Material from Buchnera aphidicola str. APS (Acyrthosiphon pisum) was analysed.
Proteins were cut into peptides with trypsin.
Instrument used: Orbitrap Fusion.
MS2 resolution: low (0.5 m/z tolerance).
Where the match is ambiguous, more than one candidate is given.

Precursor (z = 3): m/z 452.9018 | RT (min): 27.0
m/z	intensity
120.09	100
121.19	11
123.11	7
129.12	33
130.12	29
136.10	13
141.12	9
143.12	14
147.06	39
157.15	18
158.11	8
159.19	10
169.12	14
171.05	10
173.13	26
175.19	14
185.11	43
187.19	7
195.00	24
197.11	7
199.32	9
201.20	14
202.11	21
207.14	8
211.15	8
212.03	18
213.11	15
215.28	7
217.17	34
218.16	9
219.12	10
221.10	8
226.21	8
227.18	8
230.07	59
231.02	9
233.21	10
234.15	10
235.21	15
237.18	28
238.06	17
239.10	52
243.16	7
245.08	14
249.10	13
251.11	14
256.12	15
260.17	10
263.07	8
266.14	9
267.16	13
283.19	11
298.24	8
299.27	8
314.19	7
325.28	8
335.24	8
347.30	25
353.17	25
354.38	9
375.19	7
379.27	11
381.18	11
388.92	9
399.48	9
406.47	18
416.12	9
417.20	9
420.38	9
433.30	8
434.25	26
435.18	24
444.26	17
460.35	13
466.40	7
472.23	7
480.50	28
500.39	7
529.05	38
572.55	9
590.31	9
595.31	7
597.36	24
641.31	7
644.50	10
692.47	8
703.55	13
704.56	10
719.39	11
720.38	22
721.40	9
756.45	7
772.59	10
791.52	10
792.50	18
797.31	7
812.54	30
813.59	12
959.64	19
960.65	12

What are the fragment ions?
147.06 (y1), 260.17 (y2), 347.30 (y3), 460.35 (y4), 597.36 (y5), 812.54 (y7), 959.64 (y8), 480.50 (y8^2+), 529.05 (y9^2+), 230.07 (b2), 129.12 (y1-18), 243.16 (y2-17), 202.11 (a2), 120.09 (imm. F), 813.59 (y7 iso1), 960.65 (y8 iso1)

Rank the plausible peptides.
DNAPFSQHISLK (0.99)

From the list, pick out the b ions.
b2.

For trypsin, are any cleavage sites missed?
There are none.